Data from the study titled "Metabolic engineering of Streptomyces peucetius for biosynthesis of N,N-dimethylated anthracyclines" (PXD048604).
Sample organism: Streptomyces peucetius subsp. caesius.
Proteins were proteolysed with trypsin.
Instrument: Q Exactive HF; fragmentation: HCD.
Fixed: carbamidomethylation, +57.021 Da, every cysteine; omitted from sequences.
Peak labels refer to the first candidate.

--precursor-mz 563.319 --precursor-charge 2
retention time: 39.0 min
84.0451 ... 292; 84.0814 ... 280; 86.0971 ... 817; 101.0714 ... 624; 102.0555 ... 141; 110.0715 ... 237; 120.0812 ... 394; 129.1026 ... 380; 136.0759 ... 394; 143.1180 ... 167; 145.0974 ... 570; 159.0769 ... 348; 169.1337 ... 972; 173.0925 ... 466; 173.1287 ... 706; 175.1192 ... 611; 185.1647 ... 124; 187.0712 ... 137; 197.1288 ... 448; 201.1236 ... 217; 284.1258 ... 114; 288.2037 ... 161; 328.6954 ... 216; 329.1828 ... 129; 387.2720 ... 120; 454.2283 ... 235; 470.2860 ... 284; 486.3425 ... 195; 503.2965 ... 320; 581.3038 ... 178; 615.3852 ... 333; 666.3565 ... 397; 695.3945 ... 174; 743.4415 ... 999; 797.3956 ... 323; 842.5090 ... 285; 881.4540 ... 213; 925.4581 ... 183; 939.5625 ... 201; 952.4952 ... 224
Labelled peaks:
| m/z | ion |
|---|---|
| 175.1192 | y1 |
| 288.2037 | y2 |
| 387.2720 | y3 |
| 486.3425 | y4 |
| 615.3852 | y5 |
| 743.4415 | y6 |
| 842.5090 | y7 |
| 939.5625 | y8 |
| 470.2860 | y8 2+ |
| 187.0712 | b2 |
| 284.1258 | b3 |
| 159.0769 | a2 |
| 454.2283 | internal PVQE |
| 84.0451 | immonium E-H2O |
| 86.0971 | immonium L/I |
| 101.0714 | immonium Q |
| 102.0555 | immonium E |
Candidate: DAPVQEVVLR (confidence 99%)
PTMs: none; Chemical formula: C49H84N14O16; Theoretical neutral mass: 1124.6190 Da; Explained intensity: 43%; Residues whose order the peaks leave open: D1-A2
Further peaks fit a co-eluting peptide: SLQMYSGALR [z=2] - b2 201.1236, b3 329.1828, y5 503.2965, y6 666.3565, y7 797.3956, y8 925.4581